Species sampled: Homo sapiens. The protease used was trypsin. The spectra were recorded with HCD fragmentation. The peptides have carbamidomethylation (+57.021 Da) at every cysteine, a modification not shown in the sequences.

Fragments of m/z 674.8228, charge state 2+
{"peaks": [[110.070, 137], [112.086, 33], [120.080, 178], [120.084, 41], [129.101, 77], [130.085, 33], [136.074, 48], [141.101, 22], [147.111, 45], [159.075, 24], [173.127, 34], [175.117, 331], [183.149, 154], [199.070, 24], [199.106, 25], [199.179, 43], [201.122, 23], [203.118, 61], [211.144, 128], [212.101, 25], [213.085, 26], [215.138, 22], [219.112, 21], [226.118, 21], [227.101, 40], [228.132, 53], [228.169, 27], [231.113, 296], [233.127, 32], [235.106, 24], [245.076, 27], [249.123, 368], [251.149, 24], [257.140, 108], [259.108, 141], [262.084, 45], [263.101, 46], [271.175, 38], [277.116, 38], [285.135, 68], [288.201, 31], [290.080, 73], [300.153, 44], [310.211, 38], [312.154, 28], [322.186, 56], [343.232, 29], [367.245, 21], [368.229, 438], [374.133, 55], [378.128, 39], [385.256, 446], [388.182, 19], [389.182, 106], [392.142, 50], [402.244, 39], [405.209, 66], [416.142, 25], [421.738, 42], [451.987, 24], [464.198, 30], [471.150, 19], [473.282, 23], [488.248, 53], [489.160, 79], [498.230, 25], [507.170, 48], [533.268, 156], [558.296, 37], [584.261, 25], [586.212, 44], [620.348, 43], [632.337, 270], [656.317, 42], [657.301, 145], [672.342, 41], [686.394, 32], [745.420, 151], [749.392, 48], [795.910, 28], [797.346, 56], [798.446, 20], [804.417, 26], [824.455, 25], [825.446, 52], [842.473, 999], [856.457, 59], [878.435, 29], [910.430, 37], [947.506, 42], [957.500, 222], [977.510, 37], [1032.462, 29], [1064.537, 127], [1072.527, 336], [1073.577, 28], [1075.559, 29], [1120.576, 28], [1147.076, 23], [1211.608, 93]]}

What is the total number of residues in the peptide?
Its length is 11 residues.

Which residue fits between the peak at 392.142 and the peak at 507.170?
The gap comes to 115.028. The residue that fits is aspartate (D), residue mass 115.027.

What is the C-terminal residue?
That is arginine (R).

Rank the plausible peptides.
(+42.01)-SFDDPIVQTER
Estimated probability: 99%

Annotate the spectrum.
175.117 y1 | 405.209 y3 | 533.268 y4 | 632.337 y5 | 745.420 y6 | 842.473 y7 | 421.738 y7++ | 957.500 y8 | 1072.527 y9 | 277.116 b2 | 392.142 b3 | 507.170 b4 | 388.182 y3-NH3 | 824.455 y7-H2O | 825.446 y7-NH3 | 259.108 b2-H2O | 374.133 b3-H2O | 489.160 b4-H2O | 586.212 b5-H2O | 249.123 a2 | 183.149 int PI-CO | 211.144 int PI | 213.085 int DP | 228.132 int VQ | 235.106 int FD-CO | 263.101 int FD | 310.211 int PIV | 378.128 int FDD | 112.086 R-NH3 immonium | 120.080 F immonium